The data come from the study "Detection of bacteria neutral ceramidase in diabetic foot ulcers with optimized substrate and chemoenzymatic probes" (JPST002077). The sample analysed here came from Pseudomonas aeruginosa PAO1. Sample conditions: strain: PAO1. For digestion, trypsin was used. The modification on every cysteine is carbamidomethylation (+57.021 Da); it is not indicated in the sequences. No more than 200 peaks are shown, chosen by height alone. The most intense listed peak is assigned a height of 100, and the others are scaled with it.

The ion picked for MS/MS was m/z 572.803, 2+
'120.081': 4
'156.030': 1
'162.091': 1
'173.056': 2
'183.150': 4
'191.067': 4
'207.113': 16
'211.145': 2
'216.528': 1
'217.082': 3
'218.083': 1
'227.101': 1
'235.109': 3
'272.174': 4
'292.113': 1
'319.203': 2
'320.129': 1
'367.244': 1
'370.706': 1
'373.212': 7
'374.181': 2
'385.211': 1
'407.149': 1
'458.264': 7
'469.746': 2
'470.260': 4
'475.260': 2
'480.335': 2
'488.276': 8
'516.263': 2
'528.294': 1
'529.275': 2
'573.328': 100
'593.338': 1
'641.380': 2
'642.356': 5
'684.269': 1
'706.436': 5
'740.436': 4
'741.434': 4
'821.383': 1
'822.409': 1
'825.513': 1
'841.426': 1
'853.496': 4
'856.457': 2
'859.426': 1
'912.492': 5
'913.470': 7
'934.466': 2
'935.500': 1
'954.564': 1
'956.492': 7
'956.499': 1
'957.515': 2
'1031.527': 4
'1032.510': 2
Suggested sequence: LPIRPEFTDG, 99%
Modified residues: none | Formula: C52H81N13O16 | Theoretical neutral mass: 1143.5924 Da | Cleavages seen: 7 of 9 | Protein match: Neutral ceramidase (PA0845, Q9I596) | Position in protein: 331-340 | Protein's organism: Pseudomonas aeruginosa | Measured neutral mass: 1143.591 Da | Stretches of unproven order: P5-E6, D9-G10
Ion assignments: 120.081 imm F, 173.056 y(2)-H2O, 183.150 a(2), 191.067 y(2), 211.145 b(2), 292.113 y(3), 480.335 b(4), 516.263 y(9)^2, 706.436 b(6), 821.383 y(7), 853.496 b(7), 934.466 y(8), 1031.527 y(9)